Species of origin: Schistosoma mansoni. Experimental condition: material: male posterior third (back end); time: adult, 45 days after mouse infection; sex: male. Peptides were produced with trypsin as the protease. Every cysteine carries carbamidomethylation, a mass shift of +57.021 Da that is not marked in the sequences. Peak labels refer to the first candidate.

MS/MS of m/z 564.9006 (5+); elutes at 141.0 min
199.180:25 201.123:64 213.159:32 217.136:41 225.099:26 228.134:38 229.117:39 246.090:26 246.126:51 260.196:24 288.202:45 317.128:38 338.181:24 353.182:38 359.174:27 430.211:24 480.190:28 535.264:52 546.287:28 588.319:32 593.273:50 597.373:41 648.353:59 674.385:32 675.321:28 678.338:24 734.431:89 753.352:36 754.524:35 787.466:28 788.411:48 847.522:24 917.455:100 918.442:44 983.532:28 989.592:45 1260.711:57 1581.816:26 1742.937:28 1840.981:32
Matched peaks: 228.13 (b2); 260.20 (y2); 317.13 (internal NMA); 338.18 (internal HTV); 359.17 (b3); 430.21 (b4); 480.19 (internal NMAY); 593.27 (b5); 597.37 (y5); 734.43 (y6); 847.52 (y7); 989.59 (y9); 1260.71 (y12); 1840.98 (y18)
Candidate peptides:
- INMAYLCIVGSHTVN(deam)GVAAIHSHLLK with an M+1 precursor [0.90]
Mods: deamidation on N15 | Formula: C125H203N35O35S2 | Calculated monoisotopic mass: 2818.4622 Da | Intensity explained: 35% | Residues whose order the peaks leave open: I1-N2, L6-I8, V9-V14, N15-V17, S22-L24, L25-K26